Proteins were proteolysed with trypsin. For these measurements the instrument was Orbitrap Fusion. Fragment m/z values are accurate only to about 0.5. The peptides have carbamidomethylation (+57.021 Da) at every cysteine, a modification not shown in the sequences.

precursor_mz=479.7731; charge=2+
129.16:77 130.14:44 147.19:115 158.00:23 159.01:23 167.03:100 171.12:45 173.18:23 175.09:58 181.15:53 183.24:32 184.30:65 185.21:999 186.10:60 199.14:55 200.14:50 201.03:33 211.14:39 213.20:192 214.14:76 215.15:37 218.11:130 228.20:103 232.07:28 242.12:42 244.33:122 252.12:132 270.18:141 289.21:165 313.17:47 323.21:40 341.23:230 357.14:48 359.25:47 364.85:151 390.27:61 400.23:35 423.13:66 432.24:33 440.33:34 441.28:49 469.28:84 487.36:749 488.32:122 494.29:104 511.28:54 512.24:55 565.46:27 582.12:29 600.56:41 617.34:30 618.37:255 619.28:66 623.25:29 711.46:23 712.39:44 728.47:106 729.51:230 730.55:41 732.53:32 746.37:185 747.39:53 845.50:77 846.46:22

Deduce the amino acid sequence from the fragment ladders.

A neutral mass of 957.532 Da follows from the precursor at m/z 479.7731 with charge 2+.

y series, reading in from the C-terminus, initial value water plus a proton (19.018):
y1 147.19: +128.17 = K/Q
y2 218.11: +70.92 = A
y3 289.21: +71.10 = A
y4 390.27: +101.06 = T
y5 487.36: +97.09 = P
y6 618.37: +131.01 = M
y7 746.37: +128.00 = K/Q
y8 845.50: +99.13 = V
The last y ion falls 113.04 short of MH+, which corresponds to L/I

Here is the b series, read from the N-terminus and starting from a proton (1.007):
b2 213.20: +212.19 = a gap that may be D + P, or L/I + V (this step gives no order)
b3 341.23: +128.03 = K/Q

With a calculated mass of 957.532 Da, LVQMPTAAK is the matched peptide. Caveat: nothing in these steps tells L from I or K from Q.

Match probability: 0.99
Interpreted peaks: {"y1": 147.19, "y2": 218.11, "y3": 289.21, "y4": 390.27, "y5": 487.36, "y5^2": 244.33, "y6": 618.37, "y7": 746.37, "y8": 845.50, "b2": 213.20, "b3": 341.23, "y1-H2O": 129.16, "y5-H2O": 469.28, "y7-H2O": 728.47, "y7-H2O^2": 364.85, "b3-H2O": 323.21, "a2": 185.21, "a3": 313.17, "y5 13C": 488.32, "y6 13C": 619.28, "y7 13C": 747.39, "y8 13C": 846.46}